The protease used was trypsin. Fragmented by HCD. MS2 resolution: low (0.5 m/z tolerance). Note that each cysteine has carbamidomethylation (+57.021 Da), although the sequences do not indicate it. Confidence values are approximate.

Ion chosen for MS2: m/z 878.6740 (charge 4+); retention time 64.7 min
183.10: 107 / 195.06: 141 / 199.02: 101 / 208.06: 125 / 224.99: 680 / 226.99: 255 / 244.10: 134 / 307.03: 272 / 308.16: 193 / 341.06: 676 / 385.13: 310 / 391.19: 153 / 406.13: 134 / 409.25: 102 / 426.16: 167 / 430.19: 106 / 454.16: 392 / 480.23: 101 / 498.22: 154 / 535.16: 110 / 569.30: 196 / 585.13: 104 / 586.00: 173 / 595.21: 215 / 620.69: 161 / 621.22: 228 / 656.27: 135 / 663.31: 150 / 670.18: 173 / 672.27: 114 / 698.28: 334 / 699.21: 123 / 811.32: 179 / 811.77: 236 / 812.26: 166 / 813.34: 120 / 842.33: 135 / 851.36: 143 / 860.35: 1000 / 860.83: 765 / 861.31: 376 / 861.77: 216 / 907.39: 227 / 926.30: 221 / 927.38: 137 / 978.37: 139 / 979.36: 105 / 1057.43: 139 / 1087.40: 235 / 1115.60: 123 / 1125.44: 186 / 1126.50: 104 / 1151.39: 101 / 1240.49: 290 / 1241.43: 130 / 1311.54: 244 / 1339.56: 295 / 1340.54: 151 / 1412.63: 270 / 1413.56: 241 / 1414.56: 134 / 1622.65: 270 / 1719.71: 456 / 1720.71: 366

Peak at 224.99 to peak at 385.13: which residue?
The step is 160.14; cysteine (C) with carbamidomethylation has residue mass 160.03 and matches it.

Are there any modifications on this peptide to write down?
No reportable modification.

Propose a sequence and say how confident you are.
- SHCIAEIDKDAVPENLPPLTADFAEDKEVCK 99%

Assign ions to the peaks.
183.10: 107 ? / 195.06: 141 ? / 199.02: 101 ? / 208.06: 125 ? / 224.99: 680 b2 / 226.99: 255 ? / 244.10: 134 ? / 307.03: 272 y2 / 308.16: 193 ? / 341.06: 676 ? / 385.13: 310 b3 / 391.19: 153 ? / 406.13: 134 y3 / 409.25: 102 ? / 426.16: 167 ? / 430.19: 106 ? / 454.16: 392 y7++ / 480.23: 101 b4-H2O / 498.22: 154 b4 / 535.16: 110 y4 / 569.30: 196 b5 / 585.13: 104 b10++ / 586.00: 173 ? / 595.21: 215 ? / 620.69: 161 b11++ or y10++ / 621.22: 228 ? / 656.27: 135 y11++ / 663.31: 150 y5 / 670.18: 173 b12++ or a6 / 672.27: 114 ? / 698.28: 334 b6 / 699.21: 123 b6 M+1 / 811.32: 179 b7 / 811.77: 236 y14++ / 812.26: 166 ? / 813.34: 120 ? / 842.33: 135 ? / 851.36: 143 y15-H2O++ / 860.35: 1000 y15++ / 860.83: 765 ? / 861.31: 376 ? / 861.77: 216 ? / 907.39: 227 y7 / 926.30: 221 b8 / 927.38: 137 b8 M+1 / 978.37: 139 y8 / 979.36: 105 y8 M+1 / 1057.43: 139 ? / 1087.40: 235 y19++ / 1115.60: 123 ? / 1125.44: 186 y9 / 1126.50: 104 y9 M+1 / 1151.39: 101 b10-H2O / 1240.49: 290 y10 or b11 / 1241.43: 130 ? / 1311.54: 244 y11 / 1339.56: 295 b12 / 1340.54: 151 b12 M+1 / 1412.63: 270 y12 / 1413.56: 241 y12 M+1 / 1414.56: 134 ? / 1622.65: 270 y14 / 1719.71: 456 y15 / 1720.71: 366 y15 M+1